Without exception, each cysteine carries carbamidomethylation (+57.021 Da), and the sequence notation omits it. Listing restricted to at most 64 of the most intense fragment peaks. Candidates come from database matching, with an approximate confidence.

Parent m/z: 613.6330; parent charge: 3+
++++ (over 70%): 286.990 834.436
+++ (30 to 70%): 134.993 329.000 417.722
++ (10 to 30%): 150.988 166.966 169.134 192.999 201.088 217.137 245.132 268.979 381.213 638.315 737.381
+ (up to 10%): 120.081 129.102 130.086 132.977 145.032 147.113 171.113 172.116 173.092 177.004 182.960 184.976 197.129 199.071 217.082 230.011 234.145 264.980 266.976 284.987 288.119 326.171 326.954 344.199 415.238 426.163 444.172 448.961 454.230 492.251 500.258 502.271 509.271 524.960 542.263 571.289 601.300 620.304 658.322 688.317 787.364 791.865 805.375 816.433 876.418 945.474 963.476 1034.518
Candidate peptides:
  MLVASSSEAEPVEQFSK | 99%
Chemical formula: C79H127N19O29S; Source protein: Trafficking protein particle complex subunit 8 (TRAPPC8, Q9Y2L5); Position in protein: 149-165
Peak assignments:
imm F 120.081
y1-H2O 129.102
y1-NH3 130.086
y1 147.113
int(PV-CO) 169.134
int(VA) 171.113
int(EA-CO) 173.092
int(PV) 197.129
int(SE-H2O) 199.071
int(EA) 201.088
int(SE) 217.082
a2 217.137
y2 234.145
b2 245.132
int(SEA) 288.119
int(EPV) 326.171
b3 344.199
y3 381.213
b4 415.238
y7++ 417.722
int(PVEQ) 454.230
b5 502.271
y4 509.271
b6-H2O 571.289
int(PVEQF) 601.300
y5-H2O 620.304
y5 638.315
b7-H2O 658.322
y6 737.381
b8-H2O 787.364
b8 805.375
y7-H2O 816.433
y7 834.436
b9 876.418
y8-H2O 945.474
y8 963.476
y9 1034.518

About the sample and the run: The sample originates from Homo sapiens. Dissociation method: HCD.